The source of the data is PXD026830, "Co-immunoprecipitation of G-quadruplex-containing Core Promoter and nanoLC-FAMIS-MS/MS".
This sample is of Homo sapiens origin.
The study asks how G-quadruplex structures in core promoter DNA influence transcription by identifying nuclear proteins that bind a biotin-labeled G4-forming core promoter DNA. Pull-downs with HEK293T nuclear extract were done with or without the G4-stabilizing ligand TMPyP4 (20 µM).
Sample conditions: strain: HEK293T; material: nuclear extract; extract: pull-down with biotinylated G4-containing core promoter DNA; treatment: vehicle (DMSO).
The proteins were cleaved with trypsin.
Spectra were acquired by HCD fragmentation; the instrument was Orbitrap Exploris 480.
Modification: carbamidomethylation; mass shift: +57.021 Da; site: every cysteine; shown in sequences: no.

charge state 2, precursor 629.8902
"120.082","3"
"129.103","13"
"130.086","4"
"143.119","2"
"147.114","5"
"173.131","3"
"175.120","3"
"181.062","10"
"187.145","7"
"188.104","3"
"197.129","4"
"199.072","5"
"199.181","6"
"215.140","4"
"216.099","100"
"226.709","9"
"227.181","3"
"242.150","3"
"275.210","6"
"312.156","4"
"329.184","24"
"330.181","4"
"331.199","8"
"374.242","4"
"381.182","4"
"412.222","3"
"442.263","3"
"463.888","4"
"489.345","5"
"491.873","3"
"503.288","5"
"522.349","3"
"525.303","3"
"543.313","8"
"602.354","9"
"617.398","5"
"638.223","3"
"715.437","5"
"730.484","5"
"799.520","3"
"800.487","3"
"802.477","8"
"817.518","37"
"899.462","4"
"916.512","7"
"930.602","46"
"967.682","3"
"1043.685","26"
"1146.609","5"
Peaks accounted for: 147.11 y1 +K | 275.21 y2 +K | 489.35 y4 +TL | 617.40 y5 +Q | 730.48 y6 +L | 817.52 y7 +S | 930.60 y8 +I | 1043.69 y9 +I | 522.35 y9²⁺ | 216.10 b2 +SQ | 329.18 b3 +I | 442.26 b4 +I | 129.10 y1-H2O | 130.09 y1-NH3 | 800.49 y7-NH3 | 199.07 b2-NH3 | 312.16 b3-NH3 | 188.10 a2 | 187.15 internal TL-CO | 197.13 internal TL-H2O | 215.14 internal TL | 242.15 internal QI
Suggested sequence: SQIISLQTLKK 99%
Chemical formula: C56H103N15O17
Precursor error: +0.2 ppm
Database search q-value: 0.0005
Order not fixed by the main ion series: S1-Q2, T8-L9